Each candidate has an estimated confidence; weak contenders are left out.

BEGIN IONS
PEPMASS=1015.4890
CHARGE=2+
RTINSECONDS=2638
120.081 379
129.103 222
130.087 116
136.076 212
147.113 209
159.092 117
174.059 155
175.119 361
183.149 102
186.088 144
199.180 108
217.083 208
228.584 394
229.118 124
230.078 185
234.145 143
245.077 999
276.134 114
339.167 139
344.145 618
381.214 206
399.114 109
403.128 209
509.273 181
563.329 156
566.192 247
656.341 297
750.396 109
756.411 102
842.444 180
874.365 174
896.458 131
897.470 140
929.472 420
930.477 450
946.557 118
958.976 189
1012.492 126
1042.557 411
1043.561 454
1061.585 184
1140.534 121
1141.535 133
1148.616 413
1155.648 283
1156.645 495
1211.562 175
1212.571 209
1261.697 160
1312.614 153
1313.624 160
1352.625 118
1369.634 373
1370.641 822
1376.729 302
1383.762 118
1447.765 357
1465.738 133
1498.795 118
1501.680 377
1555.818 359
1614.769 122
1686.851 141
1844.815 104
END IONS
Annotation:
147.11	y1
234.15	y2
381.21	y3
509.27	y4
656.34	y5
842.44	y7
929.47	y8
1042.56	y9
1155.65	y10
1383.76	y12
1498.80	y13
1555.82	y14
1686.85	y15
245.08	b2
344.15	b3
129.10	y1-H2O
130.09	y1-NH3
217.08	a2
120.08	imm(F)
930.48	y8 isotope
1043.56	y9 isotope
Peptide: DEVMGDN[Deamidated]LLLSSVFQFSK (confidence 55%); else another sequence or form (confidence 45%)

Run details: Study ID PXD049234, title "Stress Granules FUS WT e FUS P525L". Sampled organism(s): Homo sapiens. Sample conditions: material: stress granule immunoprecipitate; genotype: FUS wild type; treatment: anti-GFP pull-down (GFP-G3BP1); stress: sodium arsenite 0.5 mM. Proteins were proteolysed with trypsin. For these measurements the instrument was Orbitrap Exploris 480 and fragmentation was done by HCD.